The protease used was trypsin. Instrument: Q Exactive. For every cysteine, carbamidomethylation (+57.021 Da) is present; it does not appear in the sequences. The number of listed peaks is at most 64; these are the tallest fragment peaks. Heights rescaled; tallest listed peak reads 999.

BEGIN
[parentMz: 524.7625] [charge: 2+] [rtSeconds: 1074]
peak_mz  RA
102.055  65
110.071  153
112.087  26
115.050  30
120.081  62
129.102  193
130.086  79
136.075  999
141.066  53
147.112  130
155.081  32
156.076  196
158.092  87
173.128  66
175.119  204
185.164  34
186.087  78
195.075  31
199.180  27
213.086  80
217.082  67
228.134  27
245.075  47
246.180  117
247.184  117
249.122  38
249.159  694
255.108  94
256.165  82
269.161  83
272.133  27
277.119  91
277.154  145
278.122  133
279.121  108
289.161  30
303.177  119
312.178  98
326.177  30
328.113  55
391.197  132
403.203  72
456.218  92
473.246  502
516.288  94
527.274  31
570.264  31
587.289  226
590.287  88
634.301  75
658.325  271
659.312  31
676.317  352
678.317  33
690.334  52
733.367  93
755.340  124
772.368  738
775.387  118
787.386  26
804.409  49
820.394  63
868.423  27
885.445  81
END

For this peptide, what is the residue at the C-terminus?
Arginine [R].

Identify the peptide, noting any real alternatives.
YLNANPSNR
Estimated confidence: 99%

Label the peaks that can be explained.
- y1, 175.12
- y2, 289.16
- y4, 473.25
- y5, 587.29
- y6, 658.33
- y7, 772.37
- y8, 885.45
- b2, 277.15
- b3, 391.20
- y1-NH3, 158.09
- y2-NH3, 272.13
- y4-NH3, 456.22
- y5-NH3, 570.26
- y7-NH3, 755.34
- y8-NH3, 868.42
- a2, 249.16
- NA internal, 186.09
- LN internal, 228.13
- immonium R-NH3, 112.09
- immonium Y, 136.08